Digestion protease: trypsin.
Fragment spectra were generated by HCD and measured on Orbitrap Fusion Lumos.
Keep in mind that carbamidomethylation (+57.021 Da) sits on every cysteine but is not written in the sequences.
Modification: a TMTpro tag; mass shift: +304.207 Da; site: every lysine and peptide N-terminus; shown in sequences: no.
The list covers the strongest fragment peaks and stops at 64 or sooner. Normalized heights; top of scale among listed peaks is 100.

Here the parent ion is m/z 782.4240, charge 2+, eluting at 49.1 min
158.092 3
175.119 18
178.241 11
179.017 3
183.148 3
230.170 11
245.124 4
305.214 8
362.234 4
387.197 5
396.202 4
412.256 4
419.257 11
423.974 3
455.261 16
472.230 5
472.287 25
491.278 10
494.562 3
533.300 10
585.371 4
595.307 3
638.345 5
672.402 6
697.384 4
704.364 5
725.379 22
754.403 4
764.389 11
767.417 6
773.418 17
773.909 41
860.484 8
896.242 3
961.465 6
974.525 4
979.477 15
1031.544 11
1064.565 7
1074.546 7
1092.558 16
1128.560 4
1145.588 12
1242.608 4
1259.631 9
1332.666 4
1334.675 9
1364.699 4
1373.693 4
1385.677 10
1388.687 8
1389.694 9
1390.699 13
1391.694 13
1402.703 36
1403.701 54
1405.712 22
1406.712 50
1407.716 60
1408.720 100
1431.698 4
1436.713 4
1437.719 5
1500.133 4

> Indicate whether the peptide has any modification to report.
No reportable modification.

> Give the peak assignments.
y1 +R at 175.119 | y4 +PLS at 472.287 | y5 +L at 585.371 | y6 +S at 672.402 | y8 +ST at 860.484 | y9 +N at 974.525 | y10 +G at 1031.544 | y11 +N at 1145.588 | b1 +N at 419.257 | b2 +N at 533.300 | b4 +GN at 704.364 | b7 +STS at 979.477 | b8 +L at 1092.558 | y1-NH3 at 158.092 | y2-NH3 at 245.124 | y4-NH3 at 455.261 | y11-NH3 at 1128.560 | b7-H2O at 961.465 | b8-H2O at 1074.546 | a8 at 1064.565 | parent-H2O 2+ at 773.418 | parent-NH3 2+ at 773.909 | tag ion at 305.214

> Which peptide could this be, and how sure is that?
NNGNSTSLPLSR, confident, 99%

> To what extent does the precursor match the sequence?
With a calculated m/z of 782.4241, the error comes to -0.2 ppm.

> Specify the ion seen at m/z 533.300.
The peak at m/z 533.300 belongs to b2, i.e. the first 2 residues (NN), charge 1+.

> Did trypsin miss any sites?
None present.